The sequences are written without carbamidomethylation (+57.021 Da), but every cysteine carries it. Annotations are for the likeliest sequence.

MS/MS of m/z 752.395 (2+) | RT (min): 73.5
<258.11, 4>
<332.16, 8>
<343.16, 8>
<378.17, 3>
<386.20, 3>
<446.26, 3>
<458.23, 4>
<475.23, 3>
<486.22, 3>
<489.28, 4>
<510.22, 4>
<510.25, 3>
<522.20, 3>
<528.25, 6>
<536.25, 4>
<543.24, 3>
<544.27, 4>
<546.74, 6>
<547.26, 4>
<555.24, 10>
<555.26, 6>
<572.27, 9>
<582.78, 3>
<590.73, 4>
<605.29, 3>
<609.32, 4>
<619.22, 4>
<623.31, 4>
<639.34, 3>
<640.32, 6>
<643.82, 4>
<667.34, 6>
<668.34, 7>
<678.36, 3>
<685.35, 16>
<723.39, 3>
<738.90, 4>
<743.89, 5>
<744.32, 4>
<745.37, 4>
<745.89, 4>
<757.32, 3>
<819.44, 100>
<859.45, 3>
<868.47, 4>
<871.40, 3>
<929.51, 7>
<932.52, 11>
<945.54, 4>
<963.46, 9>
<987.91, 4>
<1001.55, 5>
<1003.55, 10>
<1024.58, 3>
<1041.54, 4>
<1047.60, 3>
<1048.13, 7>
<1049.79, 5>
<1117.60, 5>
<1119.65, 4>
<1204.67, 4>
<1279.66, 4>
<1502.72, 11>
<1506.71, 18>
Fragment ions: y7 (819.44); y8 (932.52); y9 (1003.55); y10 (1117.60); b6 (572.27); b7 (685.35); b6-NH3 (555.24); b7-H2O (667.34); a6 (544.27); internal PSF (332.16); internal DLN (343.16)
Proposed sequence: GTDLNAIPSFAIER - 85%
Calculated monoisotopic mass: 1502.7729 Da
Explained intensity: 44%
Cleavages seen: 4 of 13
Specificity: one end was not made by the enzyme
Stretches of unproven order: G1-L4, P8-R14

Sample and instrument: The sample was sourced from Flavobacterium johnsoniae. Conditions of this sample: medium: CYE medium. Digestion: trypsin. Which instrument? timsTOF Pro.